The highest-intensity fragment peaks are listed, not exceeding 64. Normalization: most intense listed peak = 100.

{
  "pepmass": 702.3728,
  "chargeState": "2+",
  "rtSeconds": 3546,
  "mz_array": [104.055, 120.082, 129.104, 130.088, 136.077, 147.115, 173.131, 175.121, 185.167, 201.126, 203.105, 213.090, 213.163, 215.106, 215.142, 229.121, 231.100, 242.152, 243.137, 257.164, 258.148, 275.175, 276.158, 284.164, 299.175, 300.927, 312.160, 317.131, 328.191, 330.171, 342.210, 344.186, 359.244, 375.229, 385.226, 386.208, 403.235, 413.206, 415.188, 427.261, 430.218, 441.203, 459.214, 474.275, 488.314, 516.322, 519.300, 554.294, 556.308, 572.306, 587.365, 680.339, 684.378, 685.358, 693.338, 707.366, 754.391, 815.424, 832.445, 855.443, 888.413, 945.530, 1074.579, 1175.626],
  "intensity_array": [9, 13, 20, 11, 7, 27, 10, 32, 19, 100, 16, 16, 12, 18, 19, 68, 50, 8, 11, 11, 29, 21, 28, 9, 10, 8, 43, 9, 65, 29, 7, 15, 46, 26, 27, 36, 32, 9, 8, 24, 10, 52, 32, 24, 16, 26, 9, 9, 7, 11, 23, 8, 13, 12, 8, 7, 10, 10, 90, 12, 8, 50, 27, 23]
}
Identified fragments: 147.115 (y1), 275.175 (y2), 403.235 (y3), 516.322 (y4), 587.365 (y5), 832.445 (y7), 945.530 (y8), 1074.579 (y9), 1175.626 (y10), 229.121 (b2), 330.171 (b3), 459.214 (b4), 129.104 (y1-18), 130.088 (y1-17), 257.164 (y2-18), 258.148 (y2-17), 385.226 (y3-18), 386.208 (y3-17), 684.378 (y6-17), 815.424 (y7-17), 312.160 (b3-18), 441.203 (b4-18), 554.294 (b5-18), 201.126 (a2), 203.105 (internal TE-28), 213.090 (internal TE-18), 215.142 (internal LT), 231.100 (internal TE), 242.152 (internal IQ), 243.137 (internal EI), 299.175 (internal NAI), 317.131 (internal MNA), 344.186 (internal LTE), 430.218 (internal IMNA), 104.055 (imm(M))
Suggested sequence: DLTEIMNAIQQK (prob. 99%)
Modifications: none | Elemental formula: C59H102N16O21S | Theoretical neutral mass: 1402.7126 Da | Share of listed intensity explained: 67% | Bond coverage: 9 of 11 | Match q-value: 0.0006 | Protein match: Resolvase/invertase-type recombinase catalytic domain-containing protein (BN424_pb0006, A0A1Z5AYZ9) | Position in protein: 71-82 | Protein's organism: Carnobacterium maltaromaticum | Measured neutral mass: 1402.731 Da

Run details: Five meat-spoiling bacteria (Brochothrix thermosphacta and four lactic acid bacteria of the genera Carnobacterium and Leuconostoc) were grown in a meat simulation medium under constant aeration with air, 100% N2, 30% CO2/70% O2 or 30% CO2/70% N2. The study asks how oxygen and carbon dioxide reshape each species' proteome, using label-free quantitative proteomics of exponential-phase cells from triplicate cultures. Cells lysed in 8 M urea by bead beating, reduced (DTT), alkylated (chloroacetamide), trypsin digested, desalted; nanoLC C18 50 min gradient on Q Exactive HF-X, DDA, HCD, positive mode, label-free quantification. Recorded for this sample: material: bacterial cells; medium: meat simulation medium; time: exponential growth phase. Protease used: trypsin. The measurements used Q Exactive HF-X as the mass spectrometer and HCD for fragmentation.